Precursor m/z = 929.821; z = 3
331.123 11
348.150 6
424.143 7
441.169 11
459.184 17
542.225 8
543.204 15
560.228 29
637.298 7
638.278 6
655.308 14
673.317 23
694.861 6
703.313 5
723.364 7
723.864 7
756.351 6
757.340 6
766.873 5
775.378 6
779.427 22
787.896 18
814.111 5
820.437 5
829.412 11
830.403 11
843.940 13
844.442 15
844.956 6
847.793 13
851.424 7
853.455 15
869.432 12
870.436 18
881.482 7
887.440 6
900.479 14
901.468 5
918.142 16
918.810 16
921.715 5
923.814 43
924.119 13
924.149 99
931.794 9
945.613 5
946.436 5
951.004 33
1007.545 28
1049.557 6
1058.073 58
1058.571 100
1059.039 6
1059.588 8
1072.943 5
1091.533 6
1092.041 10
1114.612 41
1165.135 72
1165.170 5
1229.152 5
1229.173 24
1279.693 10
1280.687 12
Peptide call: DNTQTLTLTLIQGHTPC[Carbamidomethyl]SILIEYR
Reliability: 90%
Lower-ranked matches: none in contention
PTMs: carbamidomethylation on C17 | Calculated mass: 2786.4273 Da | Backbone bonds with an ion: 11 of 23 | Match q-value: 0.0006 | Protein: Metallo-beta-lactamase domain-containing protein (NEF87_001675, A0ABY6HPD5) | Position in protein: 164-187 | Observed mass: 2786.441 Da | Residues the ladder does not order: D1-N2, I11-Q12, H14-R24
Fragment ions: 331.123: b3, 441.169: b4-H2O, 459.184: b4, 542.225: b5-H2O, 543.204: b5-NH3, 560.228: b5, 655.308: b6-H2O, 673.317: b6, 694.861: y11++, 723.364: y12++, 723.864: y12++ M+1, 756.351: b7-H2O, 757.340: b7-NH3, 843.940: y14++, 844.442: y14++ M+1, 869.432: b8-H2O, 870.436: b8-NH3, 887.440: b8, 900.479: y15++, 923.814: prec-H2O+++, 924.149: prec-NH3+++, 951.004: y16++, 1007.545: y17++, 1049.557: y18-NH3++, 1058.073: y18++, 1058.571: y18++ M+1, 1114.612: y19++, 1165.135: y20++, 1229.152: y21++, 1279.693: y22++

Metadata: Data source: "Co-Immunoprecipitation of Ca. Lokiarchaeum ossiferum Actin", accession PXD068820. Species of origin: Candidatus Lokiarchaeum ossiferum. Experimental condition: material: formaldehyde-crosslinked cell lysate; treatment: IgG beads (control); extract: immunoprecipitation, on-bead digest. Proteins were cut into peptides with trypsin. Data acquired on timsTOF HT.